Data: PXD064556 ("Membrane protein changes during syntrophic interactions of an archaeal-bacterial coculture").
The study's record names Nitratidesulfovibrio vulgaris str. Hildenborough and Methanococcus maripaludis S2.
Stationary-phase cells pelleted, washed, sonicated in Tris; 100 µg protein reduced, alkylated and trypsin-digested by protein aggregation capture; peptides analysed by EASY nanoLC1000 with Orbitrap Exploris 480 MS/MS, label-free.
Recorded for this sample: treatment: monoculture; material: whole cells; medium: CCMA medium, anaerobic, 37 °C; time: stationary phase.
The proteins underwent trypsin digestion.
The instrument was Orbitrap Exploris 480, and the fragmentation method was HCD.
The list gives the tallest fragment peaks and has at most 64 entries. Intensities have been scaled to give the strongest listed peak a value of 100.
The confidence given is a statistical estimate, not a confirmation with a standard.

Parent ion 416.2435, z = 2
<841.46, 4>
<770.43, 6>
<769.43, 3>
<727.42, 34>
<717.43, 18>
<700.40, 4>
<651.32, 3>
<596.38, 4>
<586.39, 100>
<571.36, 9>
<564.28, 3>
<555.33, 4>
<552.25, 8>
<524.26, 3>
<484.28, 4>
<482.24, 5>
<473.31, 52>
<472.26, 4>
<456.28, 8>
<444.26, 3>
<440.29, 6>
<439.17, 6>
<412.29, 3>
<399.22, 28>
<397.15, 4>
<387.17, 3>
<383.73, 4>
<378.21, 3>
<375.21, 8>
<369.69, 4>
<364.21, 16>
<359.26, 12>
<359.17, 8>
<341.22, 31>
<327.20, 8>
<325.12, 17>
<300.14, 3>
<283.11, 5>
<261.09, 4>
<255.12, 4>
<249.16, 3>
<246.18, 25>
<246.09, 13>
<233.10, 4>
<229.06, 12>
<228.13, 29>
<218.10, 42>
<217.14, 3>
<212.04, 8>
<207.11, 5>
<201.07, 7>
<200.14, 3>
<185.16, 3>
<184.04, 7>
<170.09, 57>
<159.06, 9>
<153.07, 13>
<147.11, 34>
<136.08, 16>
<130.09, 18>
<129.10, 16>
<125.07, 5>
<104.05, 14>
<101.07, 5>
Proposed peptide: NMLNLVK
Reliability: 99%
PTMs: none | Molecular formula: C36H66N10O10S | Calculated mass: 830.4684 Da | Precursor error: +4.9 ppm | Share of listed intensity explained: 56% | Bond coverage: 6 of 6 | Source protein: Probable tRNA pseudouridine synthase B (truB, Q6LWM3) | Residues: 52-58 | Taxon: Methanococcus maripaludis | Order not fixed by the main ion series: none
Peak identities:
<841.46, 4> ?
<770.43, 6> ?
<769.43, 3> ?
<727.42, 34> ?
<717.43, 18> y6
<700.40, 4> y6-NH3
<651.32, 3> ?
<596.38, 4> ?
<586.39, 100> y5
<571.36, 9> ?
<564.28, 3> ?
<555.33, 4> ?
<552.25, 8> ?
<524.26, 3> ?
<484.28, 4> ?
<482.24, 5> ?
<473.31, 52> y4
<472.26, 4> int(MLNL)
<456.28, 8> y4-NH3
<444.26, 3> ?
<440.29, 6> int(LNLV)
<439.17, 6> ?
<412.29, 3> ?
<399.22, 28> ?
<397.15, 4> ?
<387.17, 3> ?
<383.73, 4> ?
<378.21, 3> ?
<375.21, 8> ?
<369.69, 4> ?
<364.21, 16> ?
<359.26, 12> y3
<359.17, 8> ?
<341.22, 31> int(LNL)
<327.20, 8> int(NLV)
<325.12, 17> ?
<300.14, 3> ?
<283.11, 5> ?
<261.09, 4> ?
<255.12, 4> ?
<249.16, 3> ?
<246.18, 25> y2
<246.09, 13> b2
<233.10, 4> ?
<229.06, 12> b2-NH3
<228.13, 29> int(LN)
<218.10, 42> a2
<217.14, 3> ?
<212.04, 8> ?
<207.11, 5> ?
<201.07, 7> ?
<200.14, 3> int(LN-CO)
<185.16, 3> ?
<184.04, 7> ?
<170.09, 57> ?
<159.06, 9> ?
<153.07, 13> ?
<147.11, 34> y1
<136.08, 16> ?
<130.09, 18> y1-NH3
<129.10, 16> y1-H2O
<125.07, 5> ?
<104.05, 14> imm M
<101.07, 5> ?